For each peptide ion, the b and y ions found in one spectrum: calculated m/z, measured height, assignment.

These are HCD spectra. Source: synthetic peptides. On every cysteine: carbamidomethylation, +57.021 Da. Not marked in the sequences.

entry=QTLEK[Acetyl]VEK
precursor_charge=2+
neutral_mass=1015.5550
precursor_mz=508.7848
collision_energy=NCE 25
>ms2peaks
- 147.113 / 450 [y1]
- 230.114 / 230 [b2]
- 276.155 / 550 [y2]
- 337.690 / 30 [y5^2]
- 375.224 / 440 [y3]
- 394.232 / 460 [y6^2]
- 444.755 / 50 [y7^2]
- 472.240 / 140 [b4]
- 545.329 / 920 [y4]
- 674.372 / 1000 [y5]
- 787.456 / 810 [y6]
- 870.457 / 40 [b7]
- 888.504 / 150 [y7]
END

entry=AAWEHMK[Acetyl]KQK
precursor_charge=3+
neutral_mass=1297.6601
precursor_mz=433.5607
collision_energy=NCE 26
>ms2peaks
- 143.081 / 160 [b2]
- 147.113 / 60 [y1]
- 275.171 / 40 [y2]
- 352.710 / 20 [y5^2]
- 403.266 / 10 [y3]
- 421.239 / 250 [y6^2]
- 485.761 / 210 [y7^2]
- 573.372 / 40 [y4]
- 578.800 / 1000 [y8^2]
- 614.319 / 580 [y9^2]
- 704.412 / 90 [y5]
- 841.471 / 120 [y6]
- 970.514 / 20 [y7]
END

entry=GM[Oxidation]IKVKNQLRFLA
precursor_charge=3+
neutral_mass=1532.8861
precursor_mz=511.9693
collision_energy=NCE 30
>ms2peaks
- 203.139 / 71 [y2]
- 205.064 / 500 [b2]
- 318.148 / 71 [b3]
- 394.228 / 143 [b7^2]
- 431.251 / 71 [y7^2]
- 458.258 / 36 [b8^2]
- 495.298 / 179 [y8^2]
- 506.309 / 607 [y4]
- 544.832 / 214 [y9^2]
- 592.850 / 71 [b10^2]
- 608.880 / 643 [y10^2]
- 619.393 / 357 [y5]
- 665.422 / 1000 [y11^2]
- 673.407 / 71 [b6]
- 722.927 / 143 [b12^2]
- 747.451 / 286 [y6]
- 861.494 / 250 [y7]
- 989.589 / 71 [y8]
- 1088.657 / 36 [y9]
END

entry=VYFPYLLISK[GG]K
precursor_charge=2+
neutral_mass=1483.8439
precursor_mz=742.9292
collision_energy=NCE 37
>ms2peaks
- 147.113 / 30 [y1]
- 263.139 / 1000 [b2]
- 389.251 / 320 [y2]
- 410.207 / 30 [b3]
- 476.283 / 920 [y3]
- 538.329 / 190 [y8^2]
- 589.367 / 620 [y4]
- 611.863 / 50 [y9^2]
- 702.451 / 610 [y5]
- 815.535 / 510 [y6]
- 978.598 / 360 [y7]
- 1075.651 / 770 [y8]
- 1222.719 / 110 [y9]
- 1385.783 / 10 [y10]
END

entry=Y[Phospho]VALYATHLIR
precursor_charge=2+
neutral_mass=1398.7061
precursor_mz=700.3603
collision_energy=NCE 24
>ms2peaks
- 288.203 / 130 [y2]
- 343.105 / 380 [b2]
- 401.287 / 100 [y3]
- 414.142 / 940 [b3]
- 437.251 / 60 [y7^2]
- 493.793 / 260 [y8^2]
- 527.227 / 350 [b4]
- 529.311 / 980 [y9^2]
- 538.346 / 160 [y4]
- 578.846 / 80 [y10^2]
- 639.394 / 290 [y5]
- 690.290 / 200 [b5]
- 710.431 / 740 [y6]
- 761.327 / 80 [b6]
- 862.375 / 20 [b7]
- 873.494 / 1000 [y7]
- 986.578 / 300 [y8]
- 999.434 / 40 [b8]
- 1057.615 / 230 [y9]
- 1112.518 / 70 [b9]
- 1225.602 / 120 [b10]
END

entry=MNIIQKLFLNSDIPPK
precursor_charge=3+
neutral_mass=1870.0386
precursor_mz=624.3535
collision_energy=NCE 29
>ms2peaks
- 147.113 / 70 [y1]
- 244.166 / 160 [y2]
- 246.091 / 820 [b2]
- 341.218 / 1000 [y3]
- 359.175 / 260 [b3]
- 364.710 / 20 [b6^2]
- 385.706 / 10 [y7^2]
- 442.248 / 20 [y8^2]
- 454.302 / 260 [y4]
- 472.259 / 50 [b4]
- 494.786 / 20 [b8^2]
- 569.329 / 30 [y5]
- 600.317 / 40 [b5]
- 608.350 / 20 [b10^2]
- 636.372 / 110 [y11^2]
- 656.361 / 130 [y6]
- 700.401 / 210 [y12^2]
- 709.379 / 30 [b12^2]
- 728.412 / 40 [b6]
- 756.943 / 390 [y13^2]
- 765.921 / 10 [b13^2]
- 770.404 / 230 [y7]
- 813.485 / 310 [y14^2]
- 841.496 / 70 [b7]
- 862.974 / 10 [b15^2]
- 870.506 / 230 [y15^2]
- 883.488 / 200 [y8]
- 988.565 / 80 [b8]
- 1030.557 / 200 [y9]
- 1101.649 / 20 [b9]
- 1143.641 / 150 [y10]
- 1271.736 / 70 [y11]
- 1399.794 / 50 [y12]
- 1417.751 / 10 [b12]
END

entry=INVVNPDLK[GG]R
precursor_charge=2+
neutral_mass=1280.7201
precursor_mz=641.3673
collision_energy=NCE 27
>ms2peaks
- 175.119 / 90 [y1]
- 228.134 / 770 [b2]
- 327.203 / 630 [b3]
- 371.714 / 40 [y5^2]
- 417.257 / 20 [y2]
- 426.271 / 110 [b4]
- 428.735 / 50 [y6^2]
- 478.270 / 40 [y7^2]
- 527.804 / 60 [y8^2]
- 530.341 / 80 [y3]
- 540.314 / 70 [b5]
- 584.825 / 80 [y9^2]
- 645.368 / 40 [y4]
- 742.421 / 950 [y5]
- 856.464 / 1000 [y6]
- 955.532 / 660 [y7]
- 1054.600 / 220 [y8]
- 1168.643 / 40 [y9]
END

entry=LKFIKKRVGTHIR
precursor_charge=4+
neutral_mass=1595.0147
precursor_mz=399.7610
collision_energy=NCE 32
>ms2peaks
- 175.119 / 216 [y1]
- 213.135 / 39 [y3^2]
- 242.186 / 39 [b2]
- 288.203 / 98 [y2]
- 365.568 / 59 [y9^3]
- 389.255 / 39 [b3]
- 403.263 / 137 [y10^3]
- 419.754 / 59 [y7^2]
- 425.262 / 20 [y3]
- 452.286 / 784 [y11^3]
- 483.801 / 314 [y8^2]
- 494.984 / 353 [y12^3]
- 547.849 / 1000 [y9^2]
- 583.331 / 20 [y5]
- 604.391 / 431 [y10^2]
- 677.925 / 274 [y11^2]
- 682.399 / 20 [y6]
END

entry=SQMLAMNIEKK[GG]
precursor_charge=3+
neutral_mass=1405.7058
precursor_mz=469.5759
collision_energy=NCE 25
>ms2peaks
- 216.098 / 970 [b2]
- 261.156 / 50 [y1]
- 347.138 / 260 [b3]
- 373.214 / 220 [y5^2]
- 389.251 / 230 [y2]
- 438.734 / 50 [y6^2]
- 460.222 / 90 [b4]
- 474.253 / 170 [y7^2]
- 518.293 / 1000 [y3]
- 530.795 / 210 [y8^2]
- 531.260 / 490 [b5]
- 596.315 / 340 [y9^2]
- 631.377 / 580 [y4]
- 662.300 / 150 [b6]
- 745.420 / 570 [y5]
- 776.343 / 200 [b7]
- 876.461 / 210 [y6]
- 947.498 / 420 [y7]
END

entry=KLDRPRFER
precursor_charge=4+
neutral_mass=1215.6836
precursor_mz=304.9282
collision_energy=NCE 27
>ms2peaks
- 175.119 / 40 [y1]
- 287.500 / 210 [y6^3]
- 304.162 / 20 [y2]
- 325.842 / 90 [y7^3]
- 352.696 / 90 [y5^2]
- 363.537 / 1000 [y8^3]
- 451.230 / 20 [y3]
END

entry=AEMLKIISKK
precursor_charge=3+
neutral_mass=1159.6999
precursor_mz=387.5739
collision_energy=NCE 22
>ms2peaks
- 147.113 / 50 [y1]
- 201.087 / 260 [b2]
- 238.166 / 20 [y4^2]
- 294.708 / 20 [y5^2]
- 332.127 / 30 [b3]
- 358.755 / 60 [y6^2]
- 362.240 / 90 [y3]
- 415.297 / 120 [y7^2]
- 445.212 / 30 [b4]
- 475.324 / 90 [y4]
- 480.817 / 1000 [y8^2]
- 545.339 / 300 [y9^2]
- 573.307 / 20 [b5]
- 588.408 / 60 [y5]
- 686.391 / 40 [b6]
- 716.503 / 40 [y6]
- 829.587 / 10 [y7]
END

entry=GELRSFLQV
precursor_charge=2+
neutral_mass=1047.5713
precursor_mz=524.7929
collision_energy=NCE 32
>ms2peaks
- 118.086 / 210 [y1]
- 187.071 / 100 [b2]
- 246.145 / 100 [y2]
- 345.682 / 60 [b6^2]
- 402.224 / 50 [b7^2]
- 456.257 / 130 [b4]
- 466.253 / 20 [b8^2]
- 506.297 / 10 [y4]
- 543.289 / 70 [b5]
- 690.357 / 750 [b6]
- 749.430 / 30 [y6]
- 803.441 / 1000 [b7]
- 862.515 / 60 [y7]
- 931.500 / 350 [b8]
END

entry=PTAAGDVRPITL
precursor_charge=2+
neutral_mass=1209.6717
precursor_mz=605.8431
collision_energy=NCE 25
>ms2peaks
- 132.102 / 20 [y1]
- 199.108 / 500 [b2]
- 233.150 / 110 [y2]
- 270.145 / 260 [b3]
- 341.182 / 330 [b4]
- 398.203 / 30 [b5]
- 443.286 / 100 [y4]
- 471.274 / 10 [y9^2]
- 489.772 / 130 [b10^2]
- 506.793 / 20 [y10^2]
- 513.230 / 280 [b6]
- 540.296 / 300 [b11^2]
- 557.317 / 50 [y11^2]
- 599.388 / 150 [y5]
- 612.299 / 50 [b7]
- 698.456 / 480 [y6]
- 768.400 / 120 [b8]
- 813.483 / 140 [y7]
- 870.504 / 650 [y8]
- 941.541 / 540 [y9]
- 978.537 / 80 [b10]
- 1012.579 / 1000 [y10]
- 1079.584 / 20 [b11]
- 1113.626 / 390 [y11]
END

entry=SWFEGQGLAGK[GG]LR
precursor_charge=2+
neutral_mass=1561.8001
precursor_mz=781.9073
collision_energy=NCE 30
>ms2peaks
- 175.119 / 110 [y1]
- 274.119 / 1000 [b2]
- 288.203 / 110 [y2]
- 421.187 / 230 [b3]
- 507.296 / 30 [y9^2]
- 530.341 / 60 [y3]
- 550.230 / 80 [b4]
- 571.817 / 20 [y10^2]
- 587.362 / 440 [y4]
- 607.251 / 20 [b5]
- 645.352 / 120 [y11^2]
- 658.399 / 520 [y5]
- 735.310 / 20 [b6]
- 771.484 / 200 [y6]
- 792.331 / 40 [b7]
- 828.505 / 920 [y7]
- 905.415 / 20 [b8]
- 956.564 / 200 [y8]
- 1013.585 / 890 [y9]
- 1142.628 / 510 [y10]
- 1289.696 / 310 [y11]
END